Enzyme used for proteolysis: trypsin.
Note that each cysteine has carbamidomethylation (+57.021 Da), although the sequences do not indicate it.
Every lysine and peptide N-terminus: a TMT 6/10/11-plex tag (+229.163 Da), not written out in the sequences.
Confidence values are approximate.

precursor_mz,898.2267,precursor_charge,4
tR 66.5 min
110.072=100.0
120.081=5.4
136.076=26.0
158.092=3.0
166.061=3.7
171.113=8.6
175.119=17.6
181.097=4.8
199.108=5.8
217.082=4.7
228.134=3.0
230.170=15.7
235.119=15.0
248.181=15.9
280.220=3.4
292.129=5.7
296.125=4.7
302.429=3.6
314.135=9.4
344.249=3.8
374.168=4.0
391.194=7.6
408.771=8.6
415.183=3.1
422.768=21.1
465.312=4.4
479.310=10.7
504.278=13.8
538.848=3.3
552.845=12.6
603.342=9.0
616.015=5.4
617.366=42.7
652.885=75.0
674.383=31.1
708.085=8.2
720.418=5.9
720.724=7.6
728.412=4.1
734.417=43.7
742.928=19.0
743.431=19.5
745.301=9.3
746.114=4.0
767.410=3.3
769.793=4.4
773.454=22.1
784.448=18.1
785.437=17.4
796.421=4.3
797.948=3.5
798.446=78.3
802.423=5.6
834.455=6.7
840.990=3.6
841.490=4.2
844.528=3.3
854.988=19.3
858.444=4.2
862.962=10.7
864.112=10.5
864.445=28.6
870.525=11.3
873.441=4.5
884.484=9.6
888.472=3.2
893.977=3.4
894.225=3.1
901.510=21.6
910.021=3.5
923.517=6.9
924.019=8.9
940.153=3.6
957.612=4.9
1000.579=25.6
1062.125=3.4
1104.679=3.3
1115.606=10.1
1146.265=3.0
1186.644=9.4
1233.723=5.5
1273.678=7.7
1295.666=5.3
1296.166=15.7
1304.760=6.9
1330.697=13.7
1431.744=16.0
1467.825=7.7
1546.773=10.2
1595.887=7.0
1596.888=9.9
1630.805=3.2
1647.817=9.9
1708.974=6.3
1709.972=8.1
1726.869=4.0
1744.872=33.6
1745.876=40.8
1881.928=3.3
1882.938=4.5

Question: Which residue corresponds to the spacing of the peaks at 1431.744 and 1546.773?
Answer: Observed 115.029, residue mass 115.027, matched to aspartate (D).

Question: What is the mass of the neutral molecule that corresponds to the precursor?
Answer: 3588.878 Da, which is the difference m/z − 1.00728 multiplied by 4.

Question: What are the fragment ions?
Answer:
175.119 y_1
391.194 y_3
504.278 y_4
603.342 y_5
674.383 y_6
773.454 y_7
901.510 y_8
1000.579 y_9
1115.606 y_10
1186.644 y_11
1273.678 y_12
1330.697 y_13
1431.744 y_14
1546.773 y_15
1647.817 y_16
1744.872 y_17
1881.928 y_18
844.528 b_3
422.768 b_3²⁺
957.612 b_4
479.310 b_4²⁺
1104.679 b_5
552.845 b_5²⁺
1233.723 b_6
617.366 b_6²⁺
1304.760 b_7
652.885 b_7²⁺
1467.825 b_8
734.417 b_8²⁺
1595.887 b_9
798.446 b_9²⁺
1708.974 b_10
854.988 b_10²⁺
923.517 b_11²⁺
616.015 b_11³⁺
1295.666 b_19²⁺
864.112 b_19³⁺
158.092 y_1-NH3
374.168 y_3-NH3
884.484 y_8-NH3
1630.805 y_16-NH3
1726.869 y_17-H2O
893.977 precursor-NH3⁴⁺
171.113 int(VA)
181.097 int(PT-H2O)
199.108 int(PT)
217.082 int(TD)
228.134 int(VQ)
235.119 int(HP)
292.129 int(YQ)
296.125 int(PTD-H2O)
314.135 int(PTD)
415.183 int(PTDT)
110.072 imm. H
120.081 imm. F
136.076 imm. Y
230.170 intact tag
864.445 b_19³⁺+i
894.225 precursor-NH3⁴⁺+i
924.019 b_11²⁺+i
1296.166 b_19²⁺+i
1596.888 b_9+i
1709.972 b_10+i
1745.876 y_17+i
1882.938 y_18+i

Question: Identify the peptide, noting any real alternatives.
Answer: KQEIFEAYQIHPTDTGSADVQVAVLSER [near certain]

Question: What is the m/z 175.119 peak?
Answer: m/z 175.119 corresponds to y_1, i.e. the last residue (R), charge 1+.

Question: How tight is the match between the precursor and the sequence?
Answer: By calculation the m/z is 898.2280, which means an error of -1.5 ppm.